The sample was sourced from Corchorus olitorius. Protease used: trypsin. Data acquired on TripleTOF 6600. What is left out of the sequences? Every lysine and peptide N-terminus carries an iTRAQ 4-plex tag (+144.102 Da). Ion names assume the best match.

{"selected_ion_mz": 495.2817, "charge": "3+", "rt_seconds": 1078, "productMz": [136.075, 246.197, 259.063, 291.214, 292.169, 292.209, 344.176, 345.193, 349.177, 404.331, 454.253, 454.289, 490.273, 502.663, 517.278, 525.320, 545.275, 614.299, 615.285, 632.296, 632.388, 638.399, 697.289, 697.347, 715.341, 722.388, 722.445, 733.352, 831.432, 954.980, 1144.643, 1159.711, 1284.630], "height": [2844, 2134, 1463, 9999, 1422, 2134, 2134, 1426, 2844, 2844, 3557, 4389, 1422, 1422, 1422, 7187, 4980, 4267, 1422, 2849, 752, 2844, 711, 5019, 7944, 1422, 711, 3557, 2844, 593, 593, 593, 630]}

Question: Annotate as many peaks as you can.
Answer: y1+ +K (291.214) | y2+ +Y (454.289) | y3+ +A (525.320) | y4+ +L (638.399) | b2+ +EA (345.193) | b4+ +AE (545.275) | b5+ +S (632.296) | b6+ +T (733.352) | b5-H2O+ (614.299) | b6-H2O+ (715.341) | a4+ (517.278) | imm(Y) (136.075)

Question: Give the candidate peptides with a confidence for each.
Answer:
#1 EAAESTLLAYK - high

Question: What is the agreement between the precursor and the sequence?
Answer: A theoretical m/z of 495.2797 puts the error at +4.0 ppm.

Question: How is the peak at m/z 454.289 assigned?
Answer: Identity of m/z 454.289: y2+ - the last 2 residues (YK), charge 1+.

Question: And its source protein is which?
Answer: 14-3-3 protein (COLO4_16184, A0A1R3JIS8), residues 149 to 159.

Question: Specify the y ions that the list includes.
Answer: y1, y2, y3 and y4.